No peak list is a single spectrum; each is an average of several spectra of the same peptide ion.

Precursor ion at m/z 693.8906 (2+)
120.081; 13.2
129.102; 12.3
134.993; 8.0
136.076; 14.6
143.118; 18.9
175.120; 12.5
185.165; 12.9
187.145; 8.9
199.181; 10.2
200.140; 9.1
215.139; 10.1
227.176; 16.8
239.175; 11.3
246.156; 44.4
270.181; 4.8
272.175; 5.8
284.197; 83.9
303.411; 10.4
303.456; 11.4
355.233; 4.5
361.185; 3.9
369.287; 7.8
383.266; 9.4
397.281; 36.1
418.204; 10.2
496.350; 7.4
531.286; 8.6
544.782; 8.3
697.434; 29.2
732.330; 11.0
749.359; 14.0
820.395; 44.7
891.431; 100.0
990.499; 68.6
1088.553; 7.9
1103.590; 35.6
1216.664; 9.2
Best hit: AVILVAAW[Dioxidation]LGDAR 99%
Chemical formula: C63H103N17O18; Intensity explained: 75%; Protein: Pantothenate synthetase (panC, P31663); Position in protein: 261-273; Species: Escherichia coli; Stretches of unproven order: A1-V2
Matched peaks: 891.431 y8, 284.197 b3, 990.499 y9, 820.395 y7, 246.156 y2, 397.281 b4, 1103.590 y10, 143.118 a2, 227.176 int(IL), 749.359 y6, 175.120 y1, 732.330 y6-NH3, 418.204 y4, 199.181 int(IL-CO), 1216.664 y11, 531.286 y5, 369.287 a4, 496.350 b5, 355.233 int(LVAA), 361.185 y3

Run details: Source organism: Escherichia coli. Note that fragmentation was by HCD.